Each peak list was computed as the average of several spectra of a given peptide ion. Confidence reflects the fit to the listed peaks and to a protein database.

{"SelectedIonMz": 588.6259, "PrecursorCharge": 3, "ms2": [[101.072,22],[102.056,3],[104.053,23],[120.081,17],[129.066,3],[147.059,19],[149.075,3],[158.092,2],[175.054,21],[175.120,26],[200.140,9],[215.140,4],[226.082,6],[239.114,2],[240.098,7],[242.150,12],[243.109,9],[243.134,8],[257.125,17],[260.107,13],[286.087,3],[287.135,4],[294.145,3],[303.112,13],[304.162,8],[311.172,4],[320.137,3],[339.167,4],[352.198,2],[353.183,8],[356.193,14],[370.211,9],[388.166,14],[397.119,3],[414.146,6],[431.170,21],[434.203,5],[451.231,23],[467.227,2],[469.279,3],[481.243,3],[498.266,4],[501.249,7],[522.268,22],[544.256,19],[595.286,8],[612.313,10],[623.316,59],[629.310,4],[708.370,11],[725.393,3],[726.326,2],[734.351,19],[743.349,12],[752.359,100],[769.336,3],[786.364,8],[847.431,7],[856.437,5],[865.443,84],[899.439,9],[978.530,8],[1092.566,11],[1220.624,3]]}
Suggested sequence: (+42.01)-MQ(+0.98)QLQNIIETAFER 85%; or (+42.01)-MQQ(+0.98)LQNIIETAFER 15%
Too few site-determining ions to place the modification firmly.
PTMs: acetylation on the N-terminus and deamidation on Q2; Intensity explained: 64%; Bonds covered: 10 of 13; Species: Escherichia coli
Fragment matches, assuming the first: 175.120 [y1] | 304.162 [y2] | 451.231 [y3] | 522.268 [y4] | 623.316 [y5] | 752.359 [y6] | 865.443 [y7] | 978.530 [y8] | 1092.566 [y9] | 1220.624 [y10] | 899.439 [b7] | 158.092 [y1-NH3] | 287.135 [y2-NH3] | 434.203 [y3-NH3] | 734.351 [y6-H2O] | 847.431 [y7-H2O] | 215.140 [int IE-CO] | 242.150 [int QL] | 243.109 [int QN] | 243.134 [int IE] | 356.193 [int LQN] | 370.211 [int QLQ] | 469.279 [int LQNI] | 101.072 [immonium Q] | 102.056 [immonium E] | 104.053 [immonium M] | 120.081 [immonium F]

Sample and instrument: Sample from Escherichia coli. Fragmentation was carried out by HCD.